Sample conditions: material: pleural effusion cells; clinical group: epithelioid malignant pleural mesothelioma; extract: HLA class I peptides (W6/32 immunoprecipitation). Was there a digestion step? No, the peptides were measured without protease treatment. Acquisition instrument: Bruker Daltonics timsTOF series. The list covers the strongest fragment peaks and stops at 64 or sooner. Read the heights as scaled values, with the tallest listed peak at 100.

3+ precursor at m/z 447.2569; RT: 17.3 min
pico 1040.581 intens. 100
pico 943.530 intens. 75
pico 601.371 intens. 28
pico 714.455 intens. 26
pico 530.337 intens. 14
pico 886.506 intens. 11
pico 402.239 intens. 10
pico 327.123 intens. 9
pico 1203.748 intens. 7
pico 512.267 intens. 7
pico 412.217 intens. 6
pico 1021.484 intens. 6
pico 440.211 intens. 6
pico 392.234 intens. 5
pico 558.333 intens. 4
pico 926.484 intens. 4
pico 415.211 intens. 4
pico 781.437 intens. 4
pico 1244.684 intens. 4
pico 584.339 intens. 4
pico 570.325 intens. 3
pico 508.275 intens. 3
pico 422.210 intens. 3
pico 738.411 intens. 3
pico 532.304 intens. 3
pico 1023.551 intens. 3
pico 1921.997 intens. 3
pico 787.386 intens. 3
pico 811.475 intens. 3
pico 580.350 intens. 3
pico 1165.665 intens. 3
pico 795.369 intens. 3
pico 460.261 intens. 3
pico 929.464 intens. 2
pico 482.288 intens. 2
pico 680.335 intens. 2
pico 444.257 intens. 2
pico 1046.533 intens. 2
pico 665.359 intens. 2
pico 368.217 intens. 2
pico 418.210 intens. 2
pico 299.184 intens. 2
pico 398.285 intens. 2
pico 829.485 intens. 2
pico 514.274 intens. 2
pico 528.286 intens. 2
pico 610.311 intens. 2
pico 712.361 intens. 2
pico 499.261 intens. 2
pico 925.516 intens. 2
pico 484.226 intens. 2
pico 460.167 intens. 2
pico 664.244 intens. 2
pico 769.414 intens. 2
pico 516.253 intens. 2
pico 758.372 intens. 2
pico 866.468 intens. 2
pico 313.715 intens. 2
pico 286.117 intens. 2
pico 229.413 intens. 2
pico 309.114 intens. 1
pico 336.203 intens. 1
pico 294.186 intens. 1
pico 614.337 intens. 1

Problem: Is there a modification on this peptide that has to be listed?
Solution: No reportable modification.

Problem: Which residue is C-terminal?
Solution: R = arginine.

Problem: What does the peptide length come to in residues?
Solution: Residues: 13.

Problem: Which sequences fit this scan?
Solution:
  TVVPGGDLAKVQR	0.99

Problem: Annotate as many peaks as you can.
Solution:
| m/z | ion |
|---|---|
| 327.123 | int. PGGD |
| 402.239 | y3 |
| 440.211 | int. PGGDL |
| 530.337 | y4 |
| 570.325 | y11(2+) |
| 584.339 | y5-NH3 |
| 601.371 | y5 |
| 714.455 | y6 |
| 811.475 | y7-H2O |
| 829.485 | y7 |
| 886.506 | y8 |
| 925.516 | y9-H2O |
| 926.484 | y9-NH3 |
| 943.530 | y9 |
| 1023.551 | y10-NH3 |
| 1040.581 | y10 |
| 1165.665 | b12 |

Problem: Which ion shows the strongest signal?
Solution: That peak, m/z 1040.581, is y10: the last 10 residues (PGGDLAKVQR), charge 1+.

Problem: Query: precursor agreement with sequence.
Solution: Calculated m/z 447.2613 implies an error of -9.7 ppm.

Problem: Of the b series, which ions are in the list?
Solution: b12.